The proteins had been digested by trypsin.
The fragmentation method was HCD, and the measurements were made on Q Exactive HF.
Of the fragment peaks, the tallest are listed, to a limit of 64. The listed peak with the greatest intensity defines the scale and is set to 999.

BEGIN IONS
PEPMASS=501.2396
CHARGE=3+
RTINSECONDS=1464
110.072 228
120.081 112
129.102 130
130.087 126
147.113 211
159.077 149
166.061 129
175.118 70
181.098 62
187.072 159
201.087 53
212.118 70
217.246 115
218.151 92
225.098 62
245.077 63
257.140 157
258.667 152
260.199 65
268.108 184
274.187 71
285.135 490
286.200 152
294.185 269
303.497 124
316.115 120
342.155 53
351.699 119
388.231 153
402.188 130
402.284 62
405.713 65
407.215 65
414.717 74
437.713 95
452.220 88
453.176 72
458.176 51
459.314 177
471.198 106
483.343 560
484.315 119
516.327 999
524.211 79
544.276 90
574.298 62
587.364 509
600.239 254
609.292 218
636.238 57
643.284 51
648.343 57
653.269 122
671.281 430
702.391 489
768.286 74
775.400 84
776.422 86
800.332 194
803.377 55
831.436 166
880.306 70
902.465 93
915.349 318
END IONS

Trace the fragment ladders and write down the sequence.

Precursor record: m/z 501.2396 | charge 3+ | neutral mass 1500.697 Da.

Stepping through the y ions from the C-terminus, beginning from water plus a proton (19.018):
y1 147.113: +128.095 = K
y3 402.284: +255.171 = a gap that may be R + V (this step gives no order)
y 516.327: +114.043 = possibly N, or G + G
y 587.364: +71.037 = A
y 702.391: +115.027 = D
y 831.436: +129.045 = E
y 902.465: +71.029 = A
The gap from the last y ion to the whole peptide (MH+) is 599.24, which corresponds to a gap that this step does not resolve

b ions in order from the N-terminus, measured from a proton (1.007):
b2 285.135: +284.128 = a gap that may be F + H (this step gives no order)
b3 342.155: +57.020 = G
b4 471.198: +129.043 = E
b5 600.239: +129.041 = E
b6 671.281: +71.042 = A
b8 915.349: +244.068 = a gap that may be D + E (this step gives no order)

Sequence with mass gaps: [284.128 Da]GEEAEDA[114.043 Da][255.171 Da]K.

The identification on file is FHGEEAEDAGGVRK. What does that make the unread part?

FH weighs 284.127, for the gap of 284.128.
GG weighs 114.043, for the gap of 114.043.
VR weighs 255.170, for the gap of 255.171.
Total: 1500.696 Da calculated, 1500.697 Da from the precursor.

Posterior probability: 99%
What each peak is:
y5: 516.327
y6: 587.364
b2: 285.135
y7: 702.391
b6: 671.281
b8: 915.349
y6(2+): 294.185
b5: 600.239
immonium H: 110.072
y12(2+): 609.292
y1: 147.113
y8: 831.436
int GE: 187.072
a2: 257.140
y5(2+): 258.667
int GE-28: 159.077
y1-18: 129.102
y1-17: 130.087
b6-18: 653.269
int GEE: 316.115
y7(2+): 351.699
immonium F: 120.081
b4: 471.198
y9: 902.465
y13(3+): 452.220
int HGEE: 453.176
y8-18(2+): 407.215
int ED: 245.077
y3: 402.284
int EA: 201.087
b3: 342.155
b8(2+): 458.176
a6: 643.284